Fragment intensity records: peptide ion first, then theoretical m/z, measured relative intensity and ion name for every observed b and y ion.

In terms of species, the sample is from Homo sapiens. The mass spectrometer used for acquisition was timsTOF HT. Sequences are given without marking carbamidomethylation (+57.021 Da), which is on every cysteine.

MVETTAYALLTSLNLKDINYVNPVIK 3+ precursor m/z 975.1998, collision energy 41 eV
231.116 65 <b(2)>
360.159 84 <b(3)>
416.750 48 <y(7) 2+>
456.318 60 <y(4)>
461.206 78 <b(4)>
562.254 41 <b(5)>
633.291 50 <b(6)>
708.417 49 <y(12) 2+>
765.438 100 <y(13) 2+>
796.355 34 <b(7)>
832.493 23 <y(7)>
865.496 66 <y(15) 2+>
867.392 54 <b(8)>
916.020 52 <y(16) 2+>
932.990 39 <b(17) 2+>
946.536 23 <y(8)>
972.562 88 <y(17) 2+>
1029.104 95 <y(18) 2+>
1059.620 27 <y(9)>
1064.622 86 <y(19) 2+>
1093.560 30 <b(10)>
1146.154 35 <y(20) 2+>
1181.673 44 <y(21) 2+>
1232.197 46 <y(22) 2+>
1282.720 37 <y(23) 2+>
1347.242 60 <y(24) 2+>
1389.243 51 <b(25) 2+>

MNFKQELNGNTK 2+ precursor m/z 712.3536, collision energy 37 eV
246.091 32 <b(2)>
248.160 54 <y(2)>
362.203 52 <y(3)>
419.225 74 <y(4)>
521.254 54 <b(4)>
533.268 45 <y(5)>
646.352 60 <y(6)>
649.313 35 <b(5)>
775.394 42 <y(7)>
778.355 31 <b(6)>
891.439 35 <b(7)>
903.453 100 <y(8)>
1031.548 21 <y(9)>
1178.616 30 <y(10)>

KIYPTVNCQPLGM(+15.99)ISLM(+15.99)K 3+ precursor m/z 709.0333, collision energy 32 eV
294.148 40 <y(2)>
405.250 52 <b(3)>
494.264 70 <y(4)>
511.275 28 <y(9) 2+>
552.779 54 <b(9) 2+>
601.305 78 <b(10) 2+>
603.350 30 <b(5)>
655.319 52 <y(11) 2+>
686.358 43 <b(12) 2+>
702.419 54 <b(6)>
712.341 72 <y(12) 2+>
754.384 23 <y(6)>
811.405 53 <y(7)>
812.399 100 <y(14) 2+>
816.461 41 <b(7)>
860.925 42 <y(15) 2+>
924.489 57 <y(8)>
942.457 24 <y(16) 2+>
976.492 30 <b(8)>
1021.542 42 <y(9)>
1104.551 75 <b(9)>
1149.601 22 <y(10)>
1371.709 29 <b(12)>
1522.743 25 <y(13)>

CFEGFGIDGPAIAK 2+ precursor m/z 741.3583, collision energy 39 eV
218.150 8 <y(2)>
308.106 89 <b(2)>
331.234 15 <y(3)>
402.271 13 <y(4)>
437.149 52 <b(3)>
494.170 48 <b(4)>
499.324 46 <y(5)>
556.345 59 <y(6)>
641.239 21 <b(5)>
671.372 82 <y(7)>
698.260 16 <b(6)>
784.456 24 <y(8)>
811.344 29 <b(7)>
841.478 100 <y(9)>
926.371 8 <b(8)>
983.393 13 <b(9)>
988.546 22 <y(10)>
1045.568 86 <y(11)>
1151.483 11 <b(11)>
1174.610 47 <y(12)>
1264.567 11 <b(12)>
1321.679 7 <y(13)>
1335.604 12 <b(13)>

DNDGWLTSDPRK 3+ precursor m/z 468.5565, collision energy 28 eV
230.077 86 <b(2)>
352.190 72 <y(6) 2+>
400.267 41 <y(3)>
408.732 100 <y(7) 2+>
515.294 78 <y(4)>
530.283 82 <y(9) 2+>
587.796 78 <y(10) 2+>
602.326 34 <y(5)>
703.373 41 <y(6)>
816.457 36 <y(7)>

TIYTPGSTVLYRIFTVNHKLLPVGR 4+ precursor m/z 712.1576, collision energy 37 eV
215.139 34 <b(2)>
331.209 38 <y(3)>
378.202 71 <b(3)>
428.262 78 <y(4)>
460.295 41 <y(8) 2+>
479.250 23 <b(4)>
517.317 53 <y(9) 2+>
541.346 100 <y(5)>
566.851 75 <y(10) 2+>
654.430 93 <y(6)>
782.525 25 <y(7)>
857.464 57 <b(15) 2+>
919.584 26 <y(8)>
963.575 54 <y(16) 2+>
1013.110 45 <y(17) 2+>
1033.626 31 <y(9)>
1063.634 68 <y(18) 2+>
1107.150 58 <y(19) 2+>
1132.695 28 <y(10)>
1135.660 29 <y(20) 2+>
1184.187 52 <y(21) 2+>

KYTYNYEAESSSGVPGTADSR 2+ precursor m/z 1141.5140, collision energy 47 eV
262.151 70 <y(2)>
556.277 29 <b(4)>
606.284 62 <y(6)>
703.337 86 <y(7)>
833.383 51 <b(6)>
946.459 100 <y(10)>
962.425 49 <b(7)>
1033.491 28 <y(11)>
1120.523 38 <y(12)>
1249.537 29 <b(10)>
1579.691 29 <b(14)>

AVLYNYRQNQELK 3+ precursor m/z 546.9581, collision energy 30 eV
260.197 24 <y(2)>
539.786 41 <y(8) 2+>
596.807 43 <y(9) 2+>
631.341 19 <y(5)>
678.339 68 <y(10) 2+>
734.881 100 <y(11) 2+>
759.400 35 <y(6)>
784.415 24 <y(12) 2+>
1078.564 23 <y(8)>
1192.607 13 <y(9)>

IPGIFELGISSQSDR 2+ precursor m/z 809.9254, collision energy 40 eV
268.166 56 <b(3)>
381.250 48 <b(4)>
528.318 72 <b(5)>
592.269 38 <y(5)>
657.361 92 <b(6)>
679.301 36 <y(6)>
770.445 39 <b(7)>
792.385 22 <y(7)>
827.466 29 <b(8)>
849.406 100 <y(8)>
940.550 37 <b(9)>
962.490 65 <y(9)>
1027.582 14 <b(10)>
1091.533 46 <y(10)>
1114.614 37 <b(11)>
1238.601 33 <y(11)>
1351.685 26 <y(12)>
1408.707 17 <y(13)>
1505.759 31 <y(14)>

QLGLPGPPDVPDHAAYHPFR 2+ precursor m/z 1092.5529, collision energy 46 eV
299.171 93 <b(3)>
412.255 100 <b(4)>
974.531 43 <b(10)>
998.495 78 <y(8)>
1210.575 74 <y(10)>

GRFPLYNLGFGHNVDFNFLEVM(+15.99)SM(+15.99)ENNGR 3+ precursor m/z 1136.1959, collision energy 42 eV
346.183 55 <y(3)>
734.398 46 <b(6)>
823.336 55 <y(7)>
844.421 100 <b(15) 2+>
917.955 88 <b(16) 2+>
970.372 100 <y(8)>
1018.547 72 <b(9)>
1048.510 42 <b(18) 2+>
1069.440 90 <y(9)>
1105.052 63 <b(19) 2+>
1121.486 37 <y(19) 2+>
1165.615 79 <b(10)>
1169.574 46 <b(20) 2+>
1280.073 69 <y(22) 2+>
1292.626 73 <b(22) 2+>
1311.567 79 <y(11)>

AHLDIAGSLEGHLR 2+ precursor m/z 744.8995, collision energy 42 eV
209.103 16 <b(2)>
288.203 23 <y(2)>
322.187 67 <b(3)>
425.262 25 <y(3)>
437.214 100 <b(4)>
482.283 49 <y(4)>
550.298 47 <b(5)>
611.326 30 <y(5)>
621.336 12 <b(6)>
678.357 12 <b(7)>
724.410 18 <y(6)>
765.389 11 <b(8)>
811.442 23 <y(7)>
868.464 44 <y(8)>
878.473 15 <b(9)>
939.501 28 <y(9)>
1007.516 17 <b(10)>
1052.585 30 <y(10)>
1064.537 11 <b(11)>
1167.612 34 <y(11)>
1201.596 19 <b(12)>
1280.696 32 <y(12)>
1314.680 12 <b(13)>
1417.755 7 <y(13)>